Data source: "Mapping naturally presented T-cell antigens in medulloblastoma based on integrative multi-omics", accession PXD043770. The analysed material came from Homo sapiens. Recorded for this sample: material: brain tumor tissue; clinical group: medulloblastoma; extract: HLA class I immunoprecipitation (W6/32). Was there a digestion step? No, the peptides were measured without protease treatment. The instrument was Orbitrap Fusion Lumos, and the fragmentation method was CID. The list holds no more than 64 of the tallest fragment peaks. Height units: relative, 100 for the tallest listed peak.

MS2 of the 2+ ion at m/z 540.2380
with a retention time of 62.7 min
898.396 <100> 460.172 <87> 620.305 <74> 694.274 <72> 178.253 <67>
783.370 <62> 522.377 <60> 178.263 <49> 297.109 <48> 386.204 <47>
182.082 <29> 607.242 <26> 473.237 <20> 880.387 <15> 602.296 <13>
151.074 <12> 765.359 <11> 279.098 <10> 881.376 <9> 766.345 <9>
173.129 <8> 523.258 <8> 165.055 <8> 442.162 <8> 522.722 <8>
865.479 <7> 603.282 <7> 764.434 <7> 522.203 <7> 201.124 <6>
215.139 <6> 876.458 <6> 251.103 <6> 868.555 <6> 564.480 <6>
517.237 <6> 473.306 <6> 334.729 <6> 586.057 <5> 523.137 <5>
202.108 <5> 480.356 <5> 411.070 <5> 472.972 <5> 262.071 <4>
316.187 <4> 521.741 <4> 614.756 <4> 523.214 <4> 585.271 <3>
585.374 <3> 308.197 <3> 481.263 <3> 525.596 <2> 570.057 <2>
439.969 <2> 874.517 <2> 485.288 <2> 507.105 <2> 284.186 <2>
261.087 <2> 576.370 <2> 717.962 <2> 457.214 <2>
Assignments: y1 +Y at 182.082, y2 +D at 297.109, y3 +Y at 460.172, y4 +F at 607.242, y5 +S at 694.274, b2 +SL at 201.124, b4 +GQ at 386.204, b5 +S at 473.237, b6 +F at 620.305, b7 +Y at 783.370, b8 +D at 898.396, y2-H2O at 279.098, y3-H2O at 442.162, b6-H2O at 602.296, b6-NH3 at 603.282, b7-H2O at 765.359, b7-NH3 at 766.345, b8-H2O at 880.387, b8-NH3 at 881.376, a2 at 173.129
Candidate: SLGQSFYDY, probability 0.99
Mods: none; Calculated monoisotopic mass: 1078.4607 Da; Precursor mass error: +0.7 ppm; Share of listed intensity explained: 64%; Bonds covered: 6 of 8; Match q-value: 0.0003; Taxon: Homo sapiens; Observed mass: 1078.461 Da